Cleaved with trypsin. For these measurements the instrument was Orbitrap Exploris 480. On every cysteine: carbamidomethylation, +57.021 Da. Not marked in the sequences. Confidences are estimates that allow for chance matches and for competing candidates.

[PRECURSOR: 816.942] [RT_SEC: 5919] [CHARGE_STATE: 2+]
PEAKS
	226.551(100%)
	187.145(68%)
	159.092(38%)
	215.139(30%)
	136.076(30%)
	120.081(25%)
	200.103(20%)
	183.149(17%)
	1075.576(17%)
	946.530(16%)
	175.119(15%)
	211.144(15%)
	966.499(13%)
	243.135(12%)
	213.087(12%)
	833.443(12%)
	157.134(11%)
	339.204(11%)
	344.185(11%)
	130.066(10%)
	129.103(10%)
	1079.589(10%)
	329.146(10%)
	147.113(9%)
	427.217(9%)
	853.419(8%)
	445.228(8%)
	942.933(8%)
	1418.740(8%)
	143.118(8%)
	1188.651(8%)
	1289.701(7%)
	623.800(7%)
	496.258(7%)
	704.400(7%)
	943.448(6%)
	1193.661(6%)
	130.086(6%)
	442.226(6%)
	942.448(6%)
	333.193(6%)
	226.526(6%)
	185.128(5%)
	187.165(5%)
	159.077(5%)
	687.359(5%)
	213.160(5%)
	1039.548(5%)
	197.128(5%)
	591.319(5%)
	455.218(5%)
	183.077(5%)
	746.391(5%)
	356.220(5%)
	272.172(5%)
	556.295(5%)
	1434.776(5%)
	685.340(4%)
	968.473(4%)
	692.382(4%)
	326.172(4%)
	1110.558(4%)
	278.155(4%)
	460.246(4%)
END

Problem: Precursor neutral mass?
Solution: 1631.869 Da, which is the difference m/z − 1.00728 multiplied by 2.

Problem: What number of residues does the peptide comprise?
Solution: Peptide length = 14 residues.

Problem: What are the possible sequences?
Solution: TIETLEIELAEIMK
P(correct): 0.99

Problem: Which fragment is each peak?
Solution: 147.11 is y(1); 278.16 is y(2); 591.32 is y(5); 704.40 is y(6); 833.44 is y(7); 946.53 is y(8); 1075.58 is y(9); 1188.65 is y(10); 1289.70 is y(11); 1418.74 is y(12); 215.14 is b(2); 344.19 is b(3); 445.23 is b(4); 687.36 is b(6); 129.10 is y(1)-H2O; 130.09 is y(1)-NH3; 197.13 is b(2)-H2O; 326.17 is b(3)-H2O; 427.22 is b(4)-H2O; 187.15 is a(2); 356.22 is internal LEI

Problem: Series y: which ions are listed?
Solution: y1, y2, y5, y6, y7, y8, y9, y10, y11 and y12.